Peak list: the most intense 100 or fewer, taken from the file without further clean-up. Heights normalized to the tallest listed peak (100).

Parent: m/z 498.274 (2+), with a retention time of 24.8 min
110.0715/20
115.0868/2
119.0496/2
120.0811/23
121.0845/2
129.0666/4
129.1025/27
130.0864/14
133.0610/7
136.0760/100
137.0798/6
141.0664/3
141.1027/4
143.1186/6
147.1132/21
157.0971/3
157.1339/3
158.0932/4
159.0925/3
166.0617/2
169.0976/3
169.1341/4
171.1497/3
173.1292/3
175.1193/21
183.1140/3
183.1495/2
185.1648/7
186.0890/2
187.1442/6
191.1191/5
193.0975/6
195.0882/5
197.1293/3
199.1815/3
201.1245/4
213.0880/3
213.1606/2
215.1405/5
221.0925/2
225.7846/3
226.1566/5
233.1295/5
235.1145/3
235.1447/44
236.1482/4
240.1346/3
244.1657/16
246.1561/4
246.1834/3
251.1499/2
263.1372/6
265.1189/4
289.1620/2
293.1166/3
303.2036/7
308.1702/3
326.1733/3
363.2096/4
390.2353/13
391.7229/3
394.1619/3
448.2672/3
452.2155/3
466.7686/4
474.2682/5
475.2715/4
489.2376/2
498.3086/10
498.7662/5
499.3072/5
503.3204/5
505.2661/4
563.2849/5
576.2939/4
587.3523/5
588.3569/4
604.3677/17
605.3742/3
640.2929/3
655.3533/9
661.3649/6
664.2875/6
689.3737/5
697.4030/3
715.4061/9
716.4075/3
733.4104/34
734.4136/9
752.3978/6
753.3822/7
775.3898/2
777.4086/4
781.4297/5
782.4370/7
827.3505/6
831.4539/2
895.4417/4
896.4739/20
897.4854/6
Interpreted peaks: 129.1025 (y1-H2O); 130.0864 (y1-NH3); 136.0760 (imm. Y); 137.0798 (imm. Y isotope); 147.1132 (y1); 157.0971 (internal GV); 173.1292 (internal LS-CO); 183.1140 (internal LS-H2O); 187.1442 (internal TL-CO); 197.1293 (internal TL-H2O); 201.1245 (internal LS); 215.1405 (internal TL); 235.1447 (a2); 236.1482 (a2 isotope); 246.1834 (y2); 263.1372 (b2); 303.2036 (y3); 390.2353 (y4); 394.1619 (internal YET); 503.3204 (y5); 604.3677 (y6); 605.3742 (y6 isotope); 715.4061 (y7-H2O); 716.4075 (y7-H2O isotope); 733.4104 (y7); 734.4136 (y7 isotope); 896.4739 (y8); 897.4854 (y8 isotope)
Leading candidate: VYETLSGVK
Probability correct: 99%
PTMs: none
Share of listed intensity explained: 52%
Bond coverage: 8 of 8
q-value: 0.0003
Neutral mass: 994.533 Da
Stretches of unproven order: none

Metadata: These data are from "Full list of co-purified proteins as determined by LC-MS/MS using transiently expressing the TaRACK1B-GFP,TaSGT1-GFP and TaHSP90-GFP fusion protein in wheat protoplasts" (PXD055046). organism=Triticum aestivum. Recorded for this sample: material: protoplasts; genotype: transient expression of TaSGT1-GFP; treatment: bait TaSGT1-GFP; time: 16 h after transfection; extract: immunoprecipitation eluate. Protease used: trypsin. The data were collected using HCD fragmentation.